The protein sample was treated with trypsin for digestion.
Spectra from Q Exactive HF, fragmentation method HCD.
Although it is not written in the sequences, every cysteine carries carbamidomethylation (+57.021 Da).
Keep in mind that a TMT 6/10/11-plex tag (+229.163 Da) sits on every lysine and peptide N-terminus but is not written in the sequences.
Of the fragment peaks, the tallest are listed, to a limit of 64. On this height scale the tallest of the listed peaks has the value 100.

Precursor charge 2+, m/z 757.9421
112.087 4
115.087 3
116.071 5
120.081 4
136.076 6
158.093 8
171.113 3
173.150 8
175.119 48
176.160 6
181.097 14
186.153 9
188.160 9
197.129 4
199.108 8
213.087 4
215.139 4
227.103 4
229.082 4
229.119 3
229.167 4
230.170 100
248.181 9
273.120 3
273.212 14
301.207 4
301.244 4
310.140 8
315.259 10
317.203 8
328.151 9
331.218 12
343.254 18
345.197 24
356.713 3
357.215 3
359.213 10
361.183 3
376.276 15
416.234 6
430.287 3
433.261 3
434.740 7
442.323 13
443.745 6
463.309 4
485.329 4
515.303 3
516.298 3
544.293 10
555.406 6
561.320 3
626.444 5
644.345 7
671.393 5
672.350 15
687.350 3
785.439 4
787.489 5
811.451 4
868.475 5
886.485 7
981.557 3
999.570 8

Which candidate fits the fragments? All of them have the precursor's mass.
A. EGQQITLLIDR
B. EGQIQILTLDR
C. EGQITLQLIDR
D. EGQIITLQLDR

Option A. Count of matched b and y ions: 8 for A, 5 for B, 5 for C and 4 for D.

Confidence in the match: 99%
Annotated peaks:
y1	175.119
b1	359.213
b2	416.234
b3	544.293
b4	672.350
b5	785.439
b6	886.485
b7	999.570
y1-NH3	158.093
y2-NH3	273.120
y6-NH3²⁺	357.215
b6-H2O	868.475
b7-H2O	981.557
a1	331.218
a3	516.298
imm. R-NH3	112.087
tag ion	230.170